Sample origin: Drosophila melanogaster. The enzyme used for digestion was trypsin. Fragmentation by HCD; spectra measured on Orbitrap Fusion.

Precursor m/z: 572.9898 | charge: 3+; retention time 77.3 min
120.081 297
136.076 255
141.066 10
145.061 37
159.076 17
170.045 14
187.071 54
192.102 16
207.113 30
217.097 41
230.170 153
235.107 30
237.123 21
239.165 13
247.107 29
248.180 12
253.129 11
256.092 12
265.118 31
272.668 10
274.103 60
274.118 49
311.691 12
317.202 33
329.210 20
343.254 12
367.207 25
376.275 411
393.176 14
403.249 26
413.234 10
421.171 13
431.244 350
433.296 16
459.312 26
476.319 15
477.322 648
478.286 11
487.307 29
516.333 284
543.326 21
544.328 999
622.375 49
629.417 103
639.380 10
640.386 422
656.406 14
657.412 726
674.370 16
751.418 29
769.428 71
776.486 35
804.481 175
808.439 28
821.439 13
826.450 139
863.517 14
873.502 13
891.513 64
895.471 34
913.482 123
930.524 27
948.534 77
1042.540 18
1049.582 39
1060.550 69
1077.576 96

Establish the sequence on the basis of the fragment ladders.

The precursor, m/z 572.9898 with charge state 3+, has neutral mass 1715.948 Da.

Beginning at water plus a proton (19.018), read the y ions from the C-terminus:
y1 376.275: +357.257 = K(+229.16)
y2 477.322: +101.047 = T
y3 640.386: +163.064 = Y
y4 769.428: +129.042 = E
y5 826.450: +57.022 = G
y6 913.482: +87.032 = S
y7 1060.550: +147.068 = F
MH+ exceeds the last y ion by 656.40, corresponding to an unassigned stretch

b ladder from the N-terminus, baseline proton = 1.007:
b1 317.202: +316.195 = S with the terminal +229.16
b2 431.244: +114.042 = N
b3 544.328: +113.084 = L/I
b4 657.412: +113.084 = L/I
b5 804.481: +147.069 = F
b6 891.513: +87.032 = S
b7 948.534: +57.021 = G
b8 1077.576: +129.042 = E
The whole peptide (MH+ - H2O) lies 621.37 above the last b ion, matching an unassigned stretch

The spectrum matches (+229.16)-SNLIFSGEYTK(+229.16), whose calculated mass is 1715.950 Da. The masses do not tell L from I, so that choice is not read from the ladders.

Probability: 99%
Identified fragments: b_3 = 544.328, b_4 = 657.412, y_2 = 477.322, y_3 = 640.386, y_1 = 376.275, b_2 = 431.244, immonium F = 120.081, a_3 = 516.333, immonium Y = 136.076, b_5 = 804.481, tag ion = 230.170, y_5 = 826.450, y_6 = 913.482, a_4 = 629.417, b_8 = 1077.576, b_7 = 948.534, y_4 = 769.428, y_7 = 1060.550, b_6 = 891.513, int(SGE) = 274.103, int(GE) = 187.071, y_3-18 = 622.375, int(FS-18) = 217.097, a_8 = 1049.582, int(SG) = 145.061, a_5 = 776.486, y_6-18 = 895.471, b_1 = 317.202, int(YT) = 265.118, int(FS-28) = 207.113, int(FS) = 235.107, int(YT-18) = 247.107, y_4-18 = 751.418, y_5-18 = 808.439, b_7-18 = 930.524, a_2 = 403.249, y_2-18 = 459.312, int(YT-28) = 237.123, y_7-18 = 1042.540, int(GE-28) = 159.076, a_6 = 863.517, y_2^2 = 239.165, int(FSGE) = 421.171, b_6-18 = 873.502, y_3-18^2 = 311.691, int(SGE-18) = 256.092, b_2-18 = 413.234